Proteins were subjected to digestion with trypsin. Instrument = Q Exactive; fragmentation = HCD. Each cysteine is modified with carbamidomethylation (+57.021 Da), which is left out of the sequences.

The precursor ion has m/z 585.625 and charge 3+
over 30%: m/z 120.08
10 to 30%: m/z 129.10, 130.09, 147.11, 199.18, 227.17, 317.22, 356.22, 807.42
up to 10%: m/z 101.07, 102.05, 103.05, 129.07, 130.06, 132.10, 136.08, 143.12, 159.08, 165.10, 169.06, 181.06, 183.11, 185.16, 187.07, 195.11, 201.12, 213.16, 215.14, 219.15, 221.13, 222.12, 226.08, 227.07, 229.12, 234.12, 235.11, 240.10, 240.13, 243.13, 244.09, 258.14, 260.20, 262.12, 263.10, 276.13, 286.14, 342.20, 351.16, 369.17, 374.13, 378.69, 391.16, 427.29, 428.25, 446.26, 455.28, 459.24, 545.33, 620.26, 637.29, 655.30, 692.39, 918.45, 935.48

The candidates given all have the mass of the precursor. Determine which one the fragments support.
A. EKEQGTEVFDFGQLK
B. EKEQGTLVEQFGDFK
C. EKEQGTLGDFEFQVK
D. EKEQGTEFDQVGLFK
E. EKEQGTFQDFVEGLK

Choice E (EKEQGTFQDFVEGLK). Matched b and y ions: 3 for A, 2 for B, 2 for C, 2 for D and 10 for E.

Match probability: 0.99
What each peak is: 120.08 [immonium F]; 129.10 [y1-H2O+]; 807.42 [y7+]; 147.11 [y1+]; 317.22 [y3+]; 130.09 [y1-NH3+]; 240.13 [b2-H2O+]; 545.33 [y5+]; 446.26 [y4+]; 692.39 [y6+]; 235.11 [internal DF-CO]; 201.12 [internal VE-CO]; 229.12 [internal VE]; 286.14 [internal VEG]; 101.07 [immonium Q]; 102.05 [a1+]; 263.10 [internal DF]; 918.45 [y8-NH3+]; 935.48 [y8+]; 428.25 [y4-H2O+]; 369.17 [b3-H2O+]; 276.13 [internal FQ]; 655.30 [b11++]; 244.09 [internal QD]; 187.07 [internal EG]; 459.24 [y8-H2O++]; 159.08 [internal GT]; 258.14 [b2+]; 260.20 [y2+]; 169.06 [internal EG-H2O]; 391.16 [internal FQD]